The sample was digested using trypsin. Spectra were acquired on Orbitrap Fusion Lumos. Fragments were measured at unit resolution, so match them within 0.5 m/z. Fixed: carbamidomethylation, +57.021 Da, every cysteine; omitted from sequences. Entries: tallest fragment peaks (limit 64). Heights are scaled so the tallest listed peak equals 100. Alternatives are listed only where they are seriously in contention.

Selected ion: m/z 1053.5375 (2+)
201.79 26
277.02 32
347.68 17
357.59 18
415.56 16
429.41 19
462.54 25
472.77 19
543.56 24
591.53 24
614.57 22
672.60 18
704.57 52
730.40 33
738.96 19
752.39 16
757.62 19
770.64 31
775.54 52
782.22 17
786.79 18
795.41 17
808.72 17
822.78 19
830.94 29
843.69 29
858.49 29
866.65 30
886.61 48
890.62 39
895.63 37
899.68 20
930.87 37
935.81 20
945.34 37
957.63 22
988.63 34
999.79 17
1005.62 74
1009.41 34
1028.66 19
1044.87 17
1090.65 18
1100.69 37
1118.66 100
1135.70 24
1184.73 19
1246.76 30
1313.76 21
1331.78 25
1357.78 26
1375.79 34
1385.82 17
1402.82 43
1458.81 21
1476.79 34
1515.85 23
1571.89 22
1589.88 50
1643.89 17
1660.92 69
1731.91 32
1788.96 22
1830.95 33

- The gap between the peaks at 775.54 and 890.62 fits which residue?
  For a gap of 115.08, the match is aspartate (D), with residue mass 115.03.

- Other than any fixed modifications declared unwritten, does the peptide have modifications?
  No modifications to list.

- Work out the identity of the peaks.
  988.63 is y10, 1331.78 is y13, 1402.82 is y14, 1515.85 is y15, 1830.95 is y18, 462.54 is b4, 591.53 is b5, 704.57 is b6, 775.54 is b7, 890.62 is b8, 1005.62 is b9, 1118.66 is b10, 1246.76 is b11, 1375.79 is b12, 1476.79 is b13, 738.96 is b13²⁺, 1589.88 is b14, 1660.92 is b15, 1731.91 is b16, 866.65 is b16²⁺, 1788.96 is b17, 1009.41 is b19²⁺, 1313.76 is y13-H2O, 1385.82 is y14-NH3, 757.62 is b7-H2O, 1100.69 is b10-H2O, 1357.78 is b12-H2O, 1458.81 is b13-H2O, 1571.89 is b14-H2O, 1643.89 is b15-NH3, 1090.65 is a10, 1044.87 is precursor-H2O²⁺

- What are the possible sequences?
  1. FKADELADDIKETLAAGVEA, probability 99%

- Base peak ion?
  The ion b10 gives the peak at m/z 1118.66; it corresponds to the first 10 residues (FKADELADDI), charge 1+.

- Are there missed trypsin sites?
  It contains 2, located after K2 and K11.